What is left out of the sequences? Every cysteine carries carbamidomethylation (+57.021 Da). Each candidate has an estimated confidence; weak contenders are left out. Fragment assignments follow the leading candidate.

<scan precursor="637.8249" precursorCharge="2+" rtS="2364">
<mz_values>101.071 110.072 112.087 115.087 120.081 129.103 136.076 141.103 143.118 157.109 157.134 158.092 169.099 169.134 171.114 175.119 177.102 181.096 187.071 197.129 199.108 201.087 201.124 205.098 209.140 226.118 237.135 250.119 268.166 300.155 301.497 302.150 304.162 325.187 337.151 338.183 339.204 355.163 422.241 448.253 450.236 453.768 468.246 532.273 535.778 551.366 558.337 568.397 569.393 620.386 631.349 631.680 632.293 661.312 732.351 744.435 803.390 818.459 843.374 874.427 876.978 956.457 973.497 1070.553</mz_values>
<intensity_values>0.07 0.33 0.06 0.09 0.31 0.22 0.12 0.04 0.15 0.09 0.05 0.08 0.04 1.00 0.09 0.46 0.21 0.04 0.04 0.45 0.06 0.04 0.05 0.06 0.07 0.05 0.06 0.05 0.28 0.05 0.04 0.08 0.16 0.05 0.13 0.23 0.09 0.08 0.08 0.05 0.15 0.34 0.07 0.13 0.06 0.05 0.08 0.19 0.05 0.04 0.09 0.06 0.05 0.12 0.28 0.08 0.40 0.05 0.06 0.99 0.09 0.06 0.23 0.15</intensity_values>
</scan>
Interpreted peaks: y1 +R = 175.119, y2 +E = 304.162, y4 +VE = 532.273, y5 +E = 661.312, y6 +A = 732.351, y7 +A = 803.390, y8 +A = 874.427, y9 +V = 973.497, y10 +P = 1070.553, y10^2 = 535.778, b2 +GF = 205.098, b3 +P = 302.150, y1-18 = 157.109, y1-17 = 158.092, a2 = 177.102, int. PVA = 268.166, int. AEV = 300.155, int. PVAA = 339.204, imm(R-17) = 112.087, imm(F) = 120.081
Proposed sequence: GFPVAAAEVEER, probability 99%
Formula: C56H87N15O19; Theoretical neutral mass: 1273.6303 Da; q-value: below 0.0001; Protein: Leucine--tRNA ligase (leuS, A0ABY6I516); Protein positions: 693-704; Organism: Streptomyces peucetius; Precursor neutral mass: 1273.635 Da; Residues whose order the peaks leave open: G1-F2, V9-E10

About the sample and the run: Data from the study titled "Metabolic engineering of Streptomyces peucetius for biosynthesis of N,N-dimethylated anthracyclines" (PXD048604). The material is from Streptomyces peucetius subsp. caesius. Cleaved with trypsin. Recorded with HCD fragmentation (instrument: Q Exactive HF).